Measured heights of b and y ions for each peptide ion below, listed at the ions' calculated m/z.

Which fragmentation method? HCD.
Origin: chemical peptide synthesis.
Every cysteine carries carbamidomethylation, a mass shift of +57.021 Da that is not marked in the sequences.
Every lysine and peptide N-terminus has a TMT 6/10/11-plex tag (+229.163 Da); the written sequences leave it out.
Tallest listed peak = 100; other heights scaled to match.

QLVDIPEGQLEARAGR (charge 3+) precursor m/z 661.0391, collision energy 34
175.1190/7 = y1|232.1404/2 = y2|265.6615/17 = y5++|303.1775/3 = y3|358.2288/16 = b1|
386.7249/2 = y7++|450.7541/2 = y8++|471.3128/12 = b2|479.2649/34 = y9++|530.3157/4 = y5|
570.3813/7 = b3|592.3126/24 = y11++|648.8546/100 = y12++|659.3583/3 = y6|685.4082/73 = b4|
706.3680/6 = y13++|755.9023/6 = y14++|772.4424/2 = y7|798.4922/24 = b5|812.4443/10 = y15++|
839.9699/1 = b13++|903.9992/4 = b15++|957.5225/2 = y9|1024.5876/4 = b7|1081.6091/1 = b8|
1183.6178/3 = y11|1209.6677/1 = b9

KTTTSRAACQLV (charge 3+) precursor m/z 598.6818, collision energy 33
118.0863/18 = y1|231.1703/26 = y2|294.2177/21 = b1++|344.7415/8 = b2++|395.2654/16 = b3++|
445.7892/3 = b4++|567.3558/5 = b6++|602.8743/5 = b7++|638.3929/13 = b8++|718.4082/29 = b9++|
782.4375/100 = b10++|838.9796/34 = b11++|1005.5146/5 = y9|1106.5623/5 = y10|1207.6100/8 = y11

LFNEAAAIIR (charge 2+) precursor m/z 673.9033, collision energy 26
175.1190/100 = y1|272.1843/3 = y5++|288.2030/7 = y2|343.2543/71 = b1|401.2871/3 = y3|
472.3242/5 = y4|490.3227/23 = b2|543.3613/10 = y5|604.3656/10 = b3|614.3984/40 = y6|
733.4082/32 = b4|743.4410/11 = y7|804.4453/14 = b5|857.4839/22 = y8|875.4824/17 = b6|
946.5195/47 = b7|1004.5524/58 = y9|1059.6036/39 = b8|1172.6876/34 = b9

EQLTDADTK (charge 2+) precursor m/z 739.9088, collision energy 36
359.2128/36 = b1|376.2757/26 = y1|477.3234/100 = y2|487.2714/44 = b2|592.3503/4 = y3|
600.3555/21 = b3|663.3875/55 = y4|701.4031/12 = b4|778.4144/19 = y5|816.4301/61 = b5|
879.4621/29 = y6|887.4672/10 = b6|992.5461/18 = y7|1002.4941/69 = b7|1103.5417/15 = b8|
1120.6047/19 = y8

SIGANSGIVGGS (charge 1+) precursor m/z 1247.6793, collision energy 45
163.0713/1 = y2|317.2022/100 = b1|430.2863/26 = b2|487.3078/43 = b3|558.3448/16 = b4|
672.3878/16 = b5|759.4199/7 = b6|816.4413/5 = b7

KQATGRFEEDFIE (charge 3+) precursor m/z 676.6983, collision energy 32
148.0604/16 = y1|261.1445/10 = y2|294.2177/5 = b1++|358.2470/5 = b2++|393.7655/3 = b3++|
550.8506/3 = b6++|587.4281/2 = b1|688.9062/3 = b8++|753.4275/5 = b9++|810.9409/100 = b10++|
884.4752/44 = b11++|941.0172/7 = b12++

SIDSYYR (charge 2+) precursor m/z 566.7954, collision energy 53
175.1190/81 = y1|317.2022/47 = b1|338.1823/10 = y2|430.2863/19 = b2|501.2456/2 = y3|
545.3132/100 = b3|588.2776/21 = y4|632.3453/15 = b4|703.3046/2 = y5